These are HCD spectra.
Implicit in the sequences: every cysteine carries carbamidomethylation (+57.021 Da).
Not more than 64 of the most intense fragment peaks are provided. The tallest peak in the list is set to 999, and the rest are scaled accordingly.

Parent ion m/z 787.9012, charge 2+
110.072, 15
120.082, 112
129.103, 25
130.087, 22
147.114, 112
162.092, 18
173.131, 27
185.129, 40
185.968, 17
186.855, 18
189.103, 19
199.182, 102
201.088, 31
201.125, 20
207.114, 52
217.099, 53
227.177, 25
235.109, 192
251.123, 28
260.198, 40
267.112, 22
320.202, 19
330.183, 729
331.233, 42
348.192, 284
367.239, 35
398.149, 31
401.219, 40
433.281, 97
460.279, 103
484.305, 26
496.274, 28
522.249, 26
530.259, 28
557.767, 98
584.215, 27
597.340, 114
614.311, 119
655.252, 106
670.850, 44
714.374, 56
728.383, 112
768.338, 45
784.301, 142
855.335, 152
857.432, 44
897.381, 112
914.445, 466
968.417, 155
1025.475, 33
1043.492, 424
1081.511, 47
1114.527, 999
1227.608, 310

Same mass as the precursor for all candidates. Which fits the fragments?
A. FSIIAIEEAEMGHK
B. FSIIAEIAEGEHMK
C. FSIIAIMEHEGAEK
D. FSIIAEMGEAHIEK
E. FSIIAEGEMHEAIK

E fits best. Series b and y, matched ions: 11 for A, 12 for B, 11 for C, 13 for D and 18 for E.

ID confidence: secure
Explained peaks:
mz,ion
1114.527,y10+
330.183,b3-H2O+
914.445,y8+
1043.492,y9+
1227.608,y11+
348.192,b3+
235.109,b2+
614.311,y11++
597.340,y5+
728.383,y6+
120.082,imm F
147.114,y1+
460.279,y4+
199.182,internal II-CO
557.767,y10++
714.374,y13++
217.099,b2-H2O+
207.114,a2+
670.850,y12++
857.432,y7+
331.233,y3+
260.198,y2+
185.129,internal IA
1025.475,y9-H2O+
398.149,internal EMH
201.088,internal AE
173.131,internal SI-CO
522.249,y9++
129.103,y1-H2O+
227.177,internal II
130.087,y1-NH3+
267.112,internal HE
201.125,internal SI
320.202,a3+
110.072,imm H